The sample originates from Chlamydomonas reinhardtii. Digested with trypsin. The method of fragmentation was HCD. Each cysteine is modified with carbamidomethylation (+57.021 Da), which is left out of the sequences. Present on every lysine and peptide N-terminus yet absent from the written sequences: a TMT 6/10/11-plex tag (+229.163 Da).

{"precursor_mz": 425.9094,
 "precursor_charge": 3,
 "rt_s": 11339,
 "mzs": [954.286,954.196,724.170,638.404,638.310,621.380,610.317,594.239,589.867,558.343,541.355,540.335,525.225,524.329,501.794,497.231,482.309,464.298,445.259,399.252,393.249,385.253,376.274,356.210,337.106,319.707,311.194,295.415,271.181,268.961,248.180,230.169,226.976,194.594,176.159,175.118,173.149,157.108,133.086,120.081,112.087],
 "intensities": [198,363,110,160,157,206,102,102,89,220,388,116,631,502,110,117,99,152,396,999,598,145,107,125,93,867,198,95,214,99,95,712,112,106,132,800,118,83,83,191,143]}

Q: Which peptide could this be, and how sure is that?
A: S[+79.9663]GALPPLRR
Estimated probability: 0.99
Lower-ranked matches: none

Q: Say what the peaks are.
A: 319.707 -> y5 2+ | 175.118 -> y1 | 230.169 -> whole tag | 525.225 -> b3 | 393.249 -> p-H3PO4 3+ | 524.329 -> y4-NH3 | 541.355 -> y4 | 271.181 -> y4 2+ | 621.380 -> y5-NH3 | 311.194 -> y5-NH3 2+ | 638.404 -> y5 | 638.310 -> b4 | 464.298 -> PPLR internal | 112.087 -> Imm-R-NH3 | 356.210 -> b2-H3PO4 | 497.231 -> a3 | 540.335 -> b4-H3PO4 | 610.317 -> a4 | 157.108 -> y1-H2O

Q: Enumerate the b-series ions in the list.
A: b3 and b4.

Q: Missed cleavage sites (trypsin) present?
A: Uncut after R8; total 1.